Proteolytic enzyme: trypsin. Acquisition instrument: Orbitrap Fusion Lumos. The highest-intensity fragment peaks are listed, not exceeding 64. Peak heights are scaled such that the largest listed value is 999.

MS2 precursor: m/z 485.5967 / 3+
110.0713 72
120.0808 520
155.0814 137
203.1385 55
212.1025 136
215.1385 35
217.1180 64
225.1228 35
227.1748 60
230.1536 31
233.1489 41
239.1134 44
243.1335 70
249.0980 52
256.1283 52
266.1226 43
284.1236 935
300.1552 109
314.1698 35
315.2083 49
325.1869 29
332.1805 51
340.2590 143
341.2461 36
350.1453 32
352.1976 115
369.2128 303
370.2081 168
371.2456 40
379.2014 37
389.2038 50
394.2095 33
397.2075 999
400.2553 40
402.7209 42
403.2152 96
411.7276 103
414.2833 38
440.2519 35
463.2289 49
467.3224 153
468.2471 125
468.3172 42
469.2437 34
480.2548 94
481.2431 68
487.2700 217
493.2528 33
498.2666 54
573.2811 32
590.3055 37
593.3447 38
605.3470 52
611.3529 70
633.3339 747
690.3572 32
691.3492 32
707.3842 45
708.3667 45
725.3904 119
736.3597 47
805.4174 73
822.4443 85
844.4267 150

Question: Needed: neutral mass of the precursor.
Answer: Using (m/z − 1.00728) × 3, the mass is 1453.768 Da.

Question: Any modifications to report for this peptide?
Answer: No, none to report.

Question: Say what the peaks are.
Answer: H immonium = 110.0713, F immonium = 120.0808, y2-H2O = 215.1385, y2 = 233.1489, internal PNI = 325.1869, y3-H2O = 352.1976, y3 = 370.2081, b3 = 371.2456, y7-H2O++ = 402.7209, y7-NH3++ = 403.2152, y7++ = 411.7276, b4-NH3 = 469.2437, y4-H2O = 480.2548, y4-NH3 = 481.2431, internal NIQH = 493.2528, y4 = 498.2666, y10-H2O++ = 590.3055, y5-H2O = 593.3447, y5 = 611.3529, b5 = 633.3339, internal PNIQHT = 691.3492, y6-H2O = 707.3842, y6-NH3 = 708.3667, y6 = 725.3904, y7-NH3 = 805.4174, y7 = 822.4443, b7 = 844.4267

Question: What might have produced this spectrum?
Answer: RTLDFPNIQHTL - near certain, 99%

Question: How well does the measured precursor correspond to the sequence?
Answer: With a calculated m/z of 485.5965, the error comes to +0.3 ppm.

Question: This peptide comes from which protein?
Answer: Piercer of microtubule wall 2 protein (PIERCE2, H3BRN8), residues 110 to 121.